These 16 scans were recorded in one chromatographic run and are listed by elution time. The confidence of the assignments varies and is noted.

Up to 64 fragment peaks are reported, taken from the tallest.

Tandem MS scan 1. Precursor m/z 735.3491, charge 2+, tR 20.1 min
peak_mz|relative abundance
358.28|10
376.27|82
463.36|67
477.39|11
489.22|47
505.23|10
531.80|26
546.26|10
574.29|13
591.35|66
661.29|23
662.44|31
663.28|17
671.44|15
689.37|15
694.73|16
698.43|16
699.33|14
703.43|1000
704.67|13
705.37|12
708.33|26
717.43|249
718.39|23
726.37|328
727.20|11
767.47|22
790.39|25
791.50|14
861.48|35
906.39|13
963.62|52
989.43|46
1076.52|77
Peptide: [+229.1629]-QFM[+15.9949]DEQAAER (0.90)
Error: +1.2 ppm
Backbone bonds with an ion: 1 of 9
Ions assigned:
y6: 703.43
p-H2O^2: 726.37
b4: 767.47

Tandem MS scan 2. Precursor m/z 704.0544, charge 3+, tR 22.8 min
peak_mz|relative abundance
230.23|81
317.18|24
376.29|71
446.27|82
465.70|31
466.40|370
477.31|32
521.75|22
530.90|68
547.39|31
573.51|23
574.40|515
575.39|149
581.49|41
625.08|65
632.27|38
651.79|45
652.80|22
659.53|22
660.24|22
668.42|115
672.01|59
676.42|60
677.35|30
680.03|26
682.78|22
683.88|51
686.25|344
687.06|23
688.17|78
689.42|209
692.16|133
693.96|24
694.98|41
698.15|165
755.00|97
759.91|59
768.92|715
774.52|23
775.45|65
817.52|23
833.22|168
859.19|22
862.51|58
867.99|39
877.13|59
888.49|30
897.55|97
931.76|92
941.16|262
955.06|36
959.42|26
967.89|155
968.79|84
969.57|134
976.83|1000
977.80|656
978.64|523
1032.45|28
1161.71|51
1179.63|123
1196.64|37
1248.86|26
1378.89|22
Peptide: [+229.1629]-SEEEASSTEK[+229.1629]PTK[+229.1629] (0.99)
Error: +0.2 ppm
Backbone bonds with an ion: 10 of 12
Ions assigned:
b10^2 or y10^2: 768.92
y3: 574.40
b7-H2O^2 or y4^2: 466.40
y11^2: 833.22
p-H2O^3: 698.15
b9: 1179.63
y8^2: 668.42
y12^2: 897.55
y4: 931.76
b2: 446.27
y1: 376.29
y5^2: 530.90
b5: 775.45
y7^2: 625.08
a4: 676.42
b6: 862.51
y6: 1161.71
y9-H2O^2: 694.98
b12^2: 867.99
y2: 477.31
a3: 547.39
y12-H2O^2: 888.49
y7: 1248.86
b1: 317.18
b11^2: 817.52
y8-H2O^2: 659.53

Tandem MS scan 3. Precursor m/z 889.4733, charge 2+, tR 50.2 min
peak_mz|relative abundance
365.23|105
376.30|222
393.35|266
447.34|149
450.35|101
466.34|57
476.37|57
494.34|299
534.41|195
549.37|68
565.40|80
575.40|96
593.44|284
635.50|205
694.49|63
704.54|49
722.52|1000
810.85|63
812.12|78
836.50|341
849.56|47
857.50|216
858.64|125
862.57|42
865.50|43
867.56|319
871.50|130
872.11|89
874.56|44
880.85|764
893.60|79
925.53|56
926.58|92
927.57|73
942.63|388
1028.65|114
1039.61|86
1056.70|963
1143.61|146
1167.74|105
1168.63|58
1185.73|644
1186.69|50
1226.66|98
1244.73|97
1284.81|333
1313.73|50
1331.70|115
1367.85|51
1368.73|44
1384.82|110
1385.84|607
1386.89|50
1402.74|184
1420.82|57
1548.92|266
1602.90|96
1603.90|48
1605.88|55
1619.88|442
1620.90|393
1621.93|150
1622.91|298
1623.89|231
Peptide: [+229.1629]-YTVENGYSTSAK[+229.1629] (0.99)
Error: +1.2 ppm
Backbone bonds with an ion: 10 of 11
Ions assigned:
y5 or b4: 722.52
y8: 1056.70
p-H2O^2: 880.85
y9: 1185.73
y11: 1385.84
y7: 942.63
b5: 836.50
y10: 1284.81
b2: 494.34
b3: 593.44
b1: 393.35
y1: 376.30
y4: 635.50
y3: 534.41
b11: 1402.74
y2: 447.34
b8: 1143.61
b10: 1331.70
a7: 1028.65
b11-H2O: 1384.82
a1: 365.23
y9-H2O: 1167.74
b9-H2O: 1226.66
b9: 1244.73
b3-H2O: 575.40
b7-NH3 or y8-NH3: 1039.61
a3: 565.40
b6: 893.60
a4: 694.49
a2: 466.34
b2-H2O: 476.37
y7-NH3: 925.53
y11-H2O: 1367.85
b10-H2O: 1313.73
y9 iso1: 1186.69
y11 iso1: 1386.89
a6: 865.50

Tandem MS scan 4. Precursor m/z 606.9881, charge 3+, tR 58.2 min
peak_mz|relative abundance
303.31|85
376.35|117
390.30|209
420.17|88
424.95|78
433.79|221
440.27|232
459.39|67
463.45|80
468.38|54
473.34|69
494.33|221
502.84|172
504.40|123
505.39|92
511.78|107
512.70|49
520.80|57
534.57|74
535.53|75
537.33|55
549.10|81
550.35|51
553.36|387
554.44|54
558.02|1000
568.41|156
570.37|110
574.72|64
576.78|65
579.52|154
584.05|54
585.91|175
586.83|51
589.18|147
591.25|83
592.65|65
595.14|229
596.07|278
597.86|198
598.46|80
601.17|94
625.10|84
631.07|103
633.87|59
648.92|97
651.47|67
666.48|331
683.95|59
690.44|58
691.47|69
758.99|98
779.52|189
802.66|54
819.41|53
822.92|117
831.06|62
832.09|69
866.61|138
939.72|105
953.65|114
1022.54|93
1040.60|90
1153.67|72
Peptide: [+229.1629]-C[+57.0215]FNQSSSLIIHQR (0.99)
Error: +0.8 ppm
Backbone bonds with an ion: 9 of 12
Ions assigned:
y4: 553.36
y5: 666.48
y3: 440.27
y7^2 or b5^2: 433.79
b1 or y6^2: 390.30
b4 or y6: 779.52
b8-H2O^2: 568.41
y7: 866.61
b12^2: 822.92
y8: 953.65
b7-H2O^2 or y9-H2O^2: 511.78
b11^2: 758.99
p-H2O^3: 601.17
b7-H2O: 1022.54
b7 or y9: 1040.60
y2: 303.31
b9-H2O^2: 625.10
b8: 1153.67
b3: 651.47
b9^2: 633.87
b10^2: 690.44
b2: 537.33
y4 iso1: 554.44

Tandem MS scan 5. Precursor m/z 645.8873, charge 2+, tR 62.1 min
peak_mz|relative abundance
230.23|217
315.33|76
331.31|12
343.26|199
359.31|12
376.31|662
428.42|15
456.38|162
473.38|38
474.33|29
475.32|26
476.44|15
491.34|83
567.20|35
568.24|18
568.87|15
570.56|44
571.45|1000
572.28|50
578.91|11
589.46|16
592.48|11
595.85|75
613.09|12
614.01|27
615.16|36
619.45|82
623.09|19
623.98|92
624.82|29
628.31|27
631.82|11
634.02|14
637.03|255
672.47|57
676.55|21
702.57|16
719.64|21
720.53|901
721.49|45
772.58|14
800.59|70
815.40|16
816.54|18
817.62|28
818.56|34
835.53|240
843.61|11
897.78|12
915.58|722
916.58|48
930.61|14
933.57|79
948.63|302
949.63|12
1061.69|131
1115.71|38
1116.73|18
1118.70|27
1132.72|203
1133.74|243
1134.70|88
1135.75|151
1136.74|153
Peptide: [+229.1629]-LLDTQDK[+229.1629] (0.99)
Error: +0.3 ppm
Backbone bonds with an ion: 6 of 6
Ions assigned:
b3: 571.45
y4: 720.53
b6: 915.58
y1: 376.31
y6: 948.63
p-H2O^2: 637.03
y5: 835.53
b1: 343.26
b2: 456.38
y2: 491.34
y3: 619.45
a1: 315.33
b5: 800.59
b4: 672.47
b3 iso1: 572.28
b6 iso1: 916.58
y4 iso1: 721.49
y2-H2O: 473.38
y5-NH3: 818.56
y5-H2O: 817.62
y6 iso1: 949.63

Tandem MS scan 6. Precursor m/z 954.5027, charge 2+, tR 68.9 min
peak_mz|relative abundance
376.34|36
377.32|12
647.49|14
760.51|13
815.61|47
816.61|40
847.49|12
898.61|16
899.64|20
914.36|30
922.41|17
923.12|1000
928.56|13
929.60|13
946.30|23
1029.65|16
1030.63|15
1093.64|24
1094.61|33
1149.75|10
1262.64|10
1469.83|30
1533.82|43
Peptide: [+229.1629]-ELC[+57.0215]QSVM[+15.9949]PAGVDK[+229.1629] (0.90)
Error: +0.5 ppm
Backbone bonds with an ion: 5 of 12
Ions assigned:
y6: 815.61
y1: 376.34
b7: 1093.64
p-NH3^2: 946.30
y4: 647.49
b6-H2O: 928.56
b4: 760.51
b5: 847.49
y1 iso1: 377.32

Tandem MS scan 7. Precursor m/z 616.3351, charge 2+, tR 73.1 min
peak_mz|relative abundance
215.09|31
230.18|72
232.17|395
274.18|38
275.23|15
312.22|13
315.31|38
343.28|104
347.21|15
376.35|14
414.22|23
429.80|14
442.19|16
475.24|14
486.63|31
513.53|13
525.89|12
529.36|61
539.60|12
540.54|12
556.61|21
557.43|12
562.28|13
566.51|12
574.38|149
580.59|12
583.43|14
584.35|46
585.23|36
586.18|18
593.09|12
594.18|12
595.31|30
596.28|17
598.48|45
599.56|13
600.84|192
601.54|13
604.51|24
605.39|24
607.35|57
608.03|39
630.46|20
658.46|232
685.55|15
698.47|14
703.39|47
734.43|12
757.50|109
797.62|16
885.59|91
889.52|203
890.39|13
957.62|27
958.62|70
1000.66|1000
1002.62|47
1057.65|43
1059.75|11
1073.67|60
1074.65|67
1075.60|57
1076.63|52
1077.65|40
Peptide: [+229.1629]-LWEVQDGR (0.99)
Error: -0.3 ppm
Backbone bonds with an ion: 7 of 7
Ions assigned:
b6: 1000.66
y2: 232.17
b3: 658.46
y7: 889.52
y5: 574.38
b4: 757.50
b1: 343.28
b5: 885.59
b2: 529.36
p-H2O^2: 607.35
y6: 703.39
b7: 1057.65
a1: 315.31
y7 iso1: 890.39

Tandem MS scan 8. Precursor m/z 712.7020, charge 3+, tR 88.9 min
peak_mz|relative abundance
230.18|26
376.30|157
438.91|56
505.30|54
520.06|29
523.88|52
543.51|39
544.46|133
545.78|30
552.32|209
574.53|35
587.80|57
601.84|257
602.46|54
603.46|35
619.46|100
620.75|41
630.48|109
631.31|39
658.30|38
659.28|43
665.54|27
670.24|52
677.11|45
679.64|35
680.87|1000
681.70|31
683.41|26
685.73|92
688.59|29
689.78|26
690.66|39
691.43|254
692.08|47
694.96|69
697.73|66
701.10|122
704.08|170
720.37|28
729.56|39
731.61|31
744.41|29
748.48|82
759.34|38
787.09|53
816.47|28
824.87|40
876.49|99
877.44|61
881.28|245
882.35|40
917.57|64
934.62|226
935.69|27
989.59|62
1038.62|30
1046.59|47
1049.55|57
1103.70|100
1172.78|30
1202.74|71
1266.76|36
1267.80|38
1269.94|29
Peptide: [+229.1629]-EGEIAM[+15.9949]LGGVGEENEK[+229.1629] (0.99)
Error: +0.9 ppm
Backbone bonds with an ion: 10 of 15
Ions assigned:
b10^2: 601.84
b15^2 or y15-NH3^2: 881.28
y6: 934.62
b9^2: 552.32
y1: 376.30
b11^2 or a4: 630.48
b9: 1103.70
y3: 619.46
b6: 876.49
y4: 748.48
b10: 1202.74
b12^2: 694.96
b7: 989.59
y2: 505.30
b8^2: 523.88
b8: 1046.59
b5: 729.56
y9^2: 574.53
y8^2: 545.78
b14^2: 816.47
y6 iso1: 935.69

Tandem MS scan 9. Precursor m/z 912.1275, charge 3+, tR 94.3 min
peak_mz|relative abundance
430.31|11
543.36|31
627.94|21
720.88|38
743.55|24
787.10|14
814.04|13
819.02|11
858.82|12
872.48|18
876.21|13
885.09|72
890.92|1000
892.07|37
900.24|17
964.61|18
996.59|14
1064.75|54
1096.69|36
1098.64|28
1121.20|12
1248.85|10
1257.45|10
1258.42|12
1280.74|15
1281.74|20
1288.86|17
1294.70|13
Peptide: [+229.1629]-SLLPNYTM[+15.9949]EGERPEEGVAGGLNR (0.90)
Error: +0.4 ppm
Backbone bonds with an ion: 6 of 22
Ions assigned:
y14^2: 720.88
y20^2: 1096.69
b3: 543.36
y11: 1098.64
y8: 743.55
y12^2: 627.94
b9: 1294.70
b2: 430.31

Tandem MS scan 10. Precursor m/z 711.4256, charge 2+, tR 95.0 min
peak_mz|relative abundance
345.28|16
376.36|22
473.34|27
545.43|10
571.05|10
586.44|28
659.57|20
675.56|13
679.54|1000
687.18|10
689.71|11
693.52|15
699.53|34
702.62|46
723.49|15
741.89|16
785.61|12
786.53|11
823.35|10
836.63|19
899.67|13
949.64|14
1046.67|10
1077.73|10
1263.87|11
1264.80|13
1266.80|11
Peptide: [+229.1629]-DQIISLM[+15.9949]K[+229.1629] (0.90)
Error: +0.1 ppm
Backbone bonds with an ion: 4 of 7
Ions assigned:
p-H2O^2: 702.62
b4: 699.53
b3: 586.44
b2: 473.34
y1: 376.36
b7: 1046.67

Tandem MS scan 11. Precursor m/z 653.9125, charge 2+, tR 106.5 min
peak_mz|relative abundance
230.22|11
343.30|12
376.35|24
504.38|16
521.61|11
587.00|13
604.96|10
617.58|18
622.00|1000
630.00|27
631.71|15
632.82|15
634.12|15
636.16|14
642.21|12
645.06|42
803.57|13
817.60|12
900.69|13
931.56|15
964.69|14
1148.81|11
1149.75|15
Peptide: [+229.1629]-LM[+15.9949]SLIQK[+229.1629] (0.90)
Error: +0.7 ppm
Backbone bonds with an ion: 2 of 6
Ions assigned:
p-H2O^2: 645.06
y1: 376.35
y2: 504.38
b5: 803.57

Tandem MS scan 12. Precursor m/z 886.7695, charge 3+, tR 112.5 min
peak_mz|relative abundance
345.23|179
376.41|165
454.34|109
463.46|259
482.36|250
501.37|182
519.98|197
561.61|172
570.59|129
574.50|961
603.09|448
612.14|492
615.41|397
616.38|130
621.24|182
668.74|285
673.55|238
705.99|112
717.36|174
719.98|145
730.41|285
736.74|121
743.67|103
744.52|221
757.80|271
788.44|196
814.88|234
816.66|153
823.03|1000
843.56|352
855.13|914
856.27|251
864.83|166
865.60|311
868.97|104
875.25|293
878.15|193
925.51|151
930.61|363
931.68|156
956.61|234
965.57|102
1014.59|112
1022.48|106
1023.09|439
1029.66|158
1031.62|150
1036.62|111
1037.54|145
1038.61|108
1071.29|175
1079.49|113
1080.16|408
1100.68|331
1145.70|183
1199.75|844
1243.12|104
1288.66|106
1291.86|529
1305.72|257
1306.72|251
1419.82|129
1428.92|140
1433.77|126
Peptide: [+229.1629]-YYTMHLTTLC[+57.0215]NTSLDNPTQR (0.99)
Error: +3.2 ppm
Backbone bonds with an ion: 12 of 19
Ions assigned:
y5: 615.41
y8: 930.61
y7: 843.56
y6: 730.41
b10^2: 757.80
b5^2: 463.46
y11: 1305.72
y11 iso1: 1306.72
b6^2: 519.98
b4: 788.44
y10: 1145.70
y4: 501.37
y8 iso1: 931.68
b5: 925.51
y9: 1031.62
y5 iso1: 616.38
b7^2: 570.59
b16^2: 1079.49
y9-NH3: 1014.59
y11-NH3: 1288.66
b15^2: 1022.48

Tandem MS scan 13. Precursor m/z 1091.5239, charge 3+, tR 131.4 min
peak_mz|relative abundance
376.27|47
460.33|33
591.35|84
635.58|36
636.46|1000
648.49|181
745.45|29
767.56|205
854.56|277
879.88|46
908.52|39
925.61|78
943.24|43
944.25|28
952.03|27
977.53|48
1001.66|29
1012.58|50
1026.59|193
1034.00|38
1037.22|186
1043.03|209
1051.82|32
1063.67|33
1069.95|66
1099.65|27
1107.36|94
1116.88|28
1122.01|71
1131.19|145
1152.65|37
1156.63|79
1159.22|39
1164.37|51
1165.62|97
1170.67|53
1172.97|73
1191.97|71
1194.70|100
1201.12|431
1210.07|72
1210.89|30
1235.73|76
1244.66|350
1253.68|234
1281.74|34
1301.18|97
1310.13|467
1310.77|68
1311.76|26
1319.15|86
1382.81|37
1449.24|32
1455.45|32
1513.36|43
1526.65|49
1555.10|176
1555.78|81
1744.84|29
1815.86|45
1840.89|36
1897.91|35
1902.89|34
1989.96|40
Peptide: [+229.1629]-TEMGPPPSPASTC[+57.0215]SDASSIASSASMPYK[+229.1629] (0.99)
Error: +1.4 ppm
Backbone bonds with an ion: 20 of 27
Ions assigned:
y3: 636.46
b25-H2O^2: 1310.13
b23-H2O^2: 1201.12
b24-H2O^2: 1244.66
y5: 854.56
b24^2 or a11: 1253.68
b19-H2O^2: 1043.03
y4: 767.56
b8: 1026.59
b4: 648.49
b21^2: 1131.19
b10: 1194.70
b22-H2O^2: 1165.62
b25^2: 1319.15
b3: 591.35
y6: 925.61
b23^2: 1210.07
y9: 1170.67
y7: 1012.58
y1: 376.27
b16: 1815.86
b18: 1989.96
b12: 1382.81
y9-H2O: 1152.65
b17: 1902.89
b11: 1281.74
b2: 460.33
b27^2: 1449.24
b5: 745.45
b15: 1744.84
b17^2: 952.03
y8: 1099.65

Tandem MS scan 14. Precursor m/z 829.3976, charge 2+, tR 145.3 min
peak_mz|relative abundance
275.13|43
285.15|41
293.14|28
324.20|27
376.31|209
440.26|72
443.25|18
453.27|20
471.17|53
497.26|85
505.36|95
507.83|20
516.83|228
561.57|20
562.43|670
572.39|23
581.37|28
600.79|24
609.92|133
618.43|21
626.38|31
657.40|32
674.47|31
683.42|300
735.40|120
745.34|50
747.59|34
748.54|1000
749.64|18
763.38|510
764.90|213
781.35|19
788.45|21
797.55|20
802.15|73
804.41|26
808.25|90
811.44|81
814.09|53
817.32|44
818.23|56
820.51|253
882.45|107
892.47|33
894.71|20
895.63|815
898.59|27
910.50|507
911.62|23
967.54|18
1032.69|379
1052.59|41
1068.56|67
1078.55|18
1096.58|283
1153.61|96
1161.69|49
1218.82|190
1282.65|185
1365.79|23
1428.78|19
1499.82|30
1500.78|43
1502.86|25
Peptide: [+42.0106]-SYFGEHFWGEK[+229.1629] (0.99)
Error: +1.9 ppm
Backbone bonds with an ion: 10 of 10
Ions assigned:
y4: 748.54
y5: 895.63
y3: 562.43
b6: 763.38
b7: 910.50
y6: 1032.69
y9^2: 683.42
b8: 1096.58
p-H2O^2: 820.51
y6^2: 516.83
y10^2: 764.90
y1: 376.31
y8: 1218.82
b10: 1282.65
y8^2: 609.92
a6: 735.40
a7: 882.45
b9: 1153.61
y2: 505.36
b4: 497.26
b3: 440.26
a8: 1068.56
b6-H2O: 745.34
y7: 1161.69
b2-H2O: 275.13
b7-H2O: 892.47
b5: 626.38
y9-H2O^2: 674.47
y7^2: 581.37
b2: 293.14
y7-H2O^2: 572.39
y9: 1365.79
b7 iso1: 911.62
b8-H2O: 1078.55
y4 iso1: 749.64

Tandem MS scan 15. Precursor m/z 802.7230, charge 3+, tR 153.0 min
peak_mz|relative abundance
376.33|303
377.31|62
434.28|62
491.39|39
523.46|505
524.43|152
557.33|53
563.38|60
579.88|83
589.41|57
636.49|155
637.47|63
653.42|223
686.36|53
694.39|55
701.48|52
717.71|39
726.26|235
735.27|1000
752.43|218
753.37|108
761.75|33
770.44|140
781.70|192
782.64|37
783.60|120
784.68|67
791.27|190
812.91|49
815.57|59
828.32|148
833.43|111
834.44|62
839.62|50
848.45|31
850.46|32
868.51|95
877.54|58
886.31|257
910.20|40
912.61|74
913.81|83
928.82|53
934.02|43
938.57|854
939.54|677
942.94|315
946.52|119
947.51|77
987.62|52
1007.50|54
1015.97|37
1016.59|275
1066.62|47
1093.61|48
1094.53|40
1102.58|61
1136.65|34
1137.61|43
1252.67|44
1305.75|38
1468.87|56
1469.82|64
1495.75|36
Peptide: [+229.1629]-C[+57.0215]AQYWPTDDQEM[+15.9949]LFK[+229.1629] (0.99)
Error: +1.4 ppm
Backbone bonds with an ion: 10 of 14
Ions assigned:
y10^2: 735.27
b5: 938.57
y2: 523.46
y1: 376.33
b12^2: 886.31
b4: 752.43
y3: 636.49
y2 iso1: 524.43
y11^2: 828.32
y4: 783.60
b4 iso1: 753.37
y5: 912.61
y4 iso1: 784.68
y10 iso1: 1469.82
y3 iso1: 637.47
y1 iso1: 377.31
b3: 589.41
y10: 1468.87
y9^2: 686.36
y8-H2O: 1252.67
y7-H2O: 1137.61
b14^2: 1015.97
b7: 1136.65

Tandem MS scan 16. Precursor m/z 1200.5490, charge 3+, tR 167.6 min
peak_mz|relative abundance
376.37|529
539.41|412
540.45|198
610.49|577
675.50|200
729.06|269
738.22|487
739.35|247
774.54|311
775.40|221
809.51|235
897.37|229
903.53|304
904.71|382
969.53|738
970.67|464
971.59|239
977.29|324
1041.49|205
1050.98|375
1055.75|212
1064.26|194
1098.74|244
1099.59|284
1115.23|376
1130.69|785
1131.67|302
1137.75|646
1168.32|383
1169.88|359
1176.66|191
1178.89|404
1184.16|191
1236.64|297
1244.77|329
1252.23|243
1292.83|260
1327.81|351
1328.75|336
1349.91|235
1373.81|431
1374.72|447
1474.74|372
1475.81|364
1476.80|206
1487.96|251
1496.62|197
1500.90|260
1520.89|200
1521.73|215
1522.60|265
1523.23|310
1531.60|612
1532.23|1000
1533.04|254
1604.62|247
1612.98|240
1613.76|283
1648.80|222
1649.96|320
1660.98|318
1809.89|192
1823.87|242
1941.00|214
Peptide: [+229.1629]-EGTSAVENLNEM[+15.9949]QC[+57.0215]MWFQTEC[+57.0215]AQAYK[+229.1629] (0.70); alternatively [+229.1629]-EGTSAVENLNEMQC[+57.0215]M[+15.9949]WFQTEC[+57.0215]AQAYK[+229.1629] (0.30)
The doubt is over which residue is modified.
Ions assigned (best match):
b9: 1130.69
y6: 969.53
b24^2: 1531.60
y3: 610.49
y1: 376.37
y10^2: 738.22
b11 iso1: 1374.72
b11: 1373.81
y2: 539.41
y16^2: 1178.89
y10: 1474.74
y10 iso1: 1475.81
y9: 1327.81
y9 iso1: 1328.75
b10: 1244.77
y11: 1660.98
b6: 774.54
b7: 903.53
b9 iso1: 1131.67
y7: 1098.74
b25^2 or y25-NH3^2: 1612.98
y5: 809.51
b13: 1648.80
b5: 675.50
b12: 1520.89
y2 iso1: 540.45

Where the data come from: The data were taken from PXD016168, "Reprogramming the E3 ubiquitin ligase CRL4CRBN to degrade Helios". This sample is of Homo sapiens origin. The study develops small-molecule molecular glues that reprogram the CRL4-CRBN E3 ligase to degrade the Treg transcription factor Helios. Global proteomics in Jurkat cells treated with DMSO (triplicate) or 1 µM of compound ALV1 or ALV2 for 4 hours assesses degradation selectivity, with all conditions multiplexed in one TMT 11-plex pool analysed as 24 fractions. Experimental condition: run type: fraction series; strain: Jurkat; material: cells; health: T-cell acute lymphoblastic leukemia cell line; time: 4 hours; tmt channels: vehicle (DMSO) x3, ALV1 1 µM, ALV2 1 µM; fraction: 18. The proteins were cleaved with trypsin. Fragmentation was carried out by CID, with Orbitrap Fusion Lumos as the instrument. Fragment masses are of low resolution, good to about 0.5 m/z.